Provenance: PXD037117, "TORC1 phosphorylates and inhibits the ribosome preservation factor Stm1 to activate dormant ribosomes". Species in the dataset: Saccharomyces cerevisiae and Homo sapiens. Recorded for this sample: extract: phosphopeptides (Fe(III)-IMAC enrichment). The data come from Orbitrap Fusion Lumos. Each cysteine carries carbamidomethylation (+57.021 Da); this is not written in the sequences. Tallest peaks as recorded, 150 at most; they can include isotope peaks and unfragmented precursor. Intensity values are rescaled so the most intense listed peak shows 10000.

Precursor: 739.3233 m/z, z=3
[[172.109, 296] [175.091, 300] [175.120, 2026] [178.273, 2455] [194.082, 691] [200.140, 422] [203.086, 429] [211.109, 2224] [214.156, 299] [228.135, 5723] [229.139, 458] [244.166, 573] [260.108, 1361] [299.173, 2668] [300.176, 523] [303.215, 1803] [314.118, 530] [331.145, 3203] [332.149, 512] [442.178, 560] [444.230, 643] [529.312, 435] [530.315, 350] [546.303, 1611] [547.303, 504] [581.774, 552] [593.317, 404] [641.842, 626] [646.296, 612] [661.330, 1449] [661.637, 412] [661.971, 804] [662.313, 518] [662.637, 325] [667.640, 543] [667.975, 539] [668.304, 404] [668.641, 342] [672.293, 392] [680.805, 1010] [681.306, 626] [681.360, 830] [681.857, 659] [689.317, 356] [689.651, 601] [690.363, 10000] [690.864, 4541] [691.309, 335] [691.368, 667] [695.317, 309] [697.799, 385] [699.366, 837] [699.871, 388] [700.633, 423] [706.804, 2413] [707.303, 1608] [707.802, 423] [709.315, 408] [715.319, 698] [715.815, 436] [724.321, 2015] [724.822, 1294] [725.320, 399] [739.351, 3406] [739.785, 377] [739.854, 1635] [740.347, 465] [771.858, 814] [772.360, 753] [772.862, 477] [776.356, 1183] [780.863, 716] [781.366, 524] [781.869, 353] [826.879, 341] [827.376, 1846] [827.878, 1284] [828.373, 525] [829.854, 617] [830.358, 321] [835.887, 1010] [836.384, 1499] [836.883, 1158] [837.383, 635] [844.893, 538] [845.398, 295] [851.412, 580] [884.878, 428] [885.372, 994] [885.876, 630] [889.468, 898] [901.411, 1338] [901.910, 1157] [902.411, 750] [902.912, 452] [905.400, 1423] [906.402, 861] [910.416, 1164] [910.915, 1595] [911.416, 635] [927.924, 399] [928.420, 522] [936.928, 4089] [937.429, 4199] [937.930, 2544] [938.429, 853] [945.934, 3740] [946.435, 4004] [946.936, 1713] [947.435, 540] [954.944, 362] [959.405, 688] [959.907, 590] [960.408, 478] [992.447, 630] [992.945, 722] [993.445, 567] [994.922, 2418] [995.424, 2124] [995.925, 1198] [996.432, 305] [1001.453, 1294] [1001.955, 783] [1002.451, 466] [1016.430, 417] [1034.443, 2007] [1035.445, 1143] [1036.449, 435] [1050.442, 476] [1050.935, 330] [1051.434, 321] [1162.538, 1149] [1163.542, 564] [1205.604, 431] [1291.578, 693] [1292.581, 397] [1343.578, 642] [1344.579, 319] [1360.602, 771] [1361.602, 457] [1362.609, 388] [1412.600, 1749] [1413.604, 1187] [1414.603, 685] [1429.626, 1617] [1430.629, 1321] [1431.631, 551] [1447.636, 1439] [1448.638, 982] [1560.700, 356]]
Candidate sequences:
- VQAMQISS(+79.97)EKEEDDNEKR (98%)
Formula: C85H143N26O39PS | Monoisotopic mass: 2214.9464 Da | Precursor mass error: +0.8 ppm | Matched intensity: 47% | Backbone bonds with an ion: 12 of 17 | Observed mass: 2214.948 Da | Stretches of unproven order: V1-Q2, M4-Q5, I6-S8, N15-E16
Ions assigned:
mz,ion
228.135,b2
946.435,y16-98^2+ iso1
945.934,y16-98^2+
331.145,internal-QAM
299.173,b3
994.922,y16^2+
211.109,b2-17
995.424,y16^2+ iso1
175.120,y1
724.321,y12-98^2+
1034.443,y8
303.215,y2
946.936,y16-98^2+ iso2
546.303,y4
910.915,y15-98^2+ iso1
661.330,y5
1447.636,y12-98
905.400,y7
260.108,internal-MQ
724.822,y12-98^2+ iso1
995.925,y16^2+ iso2
776.356,y6
910.416,y15-98^2+
1162.538,y9
1035.445,y8 iso1
680.805,y11-98^2+
885.372,y14-17^2+
1448.638,y12-98 iso1
906.402,y7 iso1
1360.602,y11-98
780.863,y13-98^2+
1291.578,y10
959.405,y15^2+
444.230,internal-AMQI
911.416,y15-98^2+ iso2
885.876,y14-17^2+ iso1
681.306,y11-98^2+ iso1
829.854,y13^2+
646.296,y10^2+
959.907,y15^2+ iso1
1163.542,y9 iso1
581.774,y9^2+
947.435,y16-98^2+ iso3
844.893,y14-98^2+
781.366,y13-98^2+ iso1
300.176,b3 iso1
332.149,internal-QAM iso1
547.303,y4 iso1
960.408,y15^2+ iso2
1050.442,y17-17^2+
229.139,b2 iso1
1361.602,y11-98 iso1
1036.449,y8 iso2
203.086,internal-AM
884.878,y14-18^2+
200.140,a2
1016.430,y8-18
725.320,y12-98^2+ iso2
1292.581,y10 iso1
1362.609,y11-98 iso2
781.869,y13-98^2+ iso2
1050.935,y17-17^2+ iso1
830.358,y13^2+ iso1
1051.434,y17-17^2+ iso2
996.432,y16^2+ iso3
175.091,internal-AM-28
845.398,y14-98^2+ iso1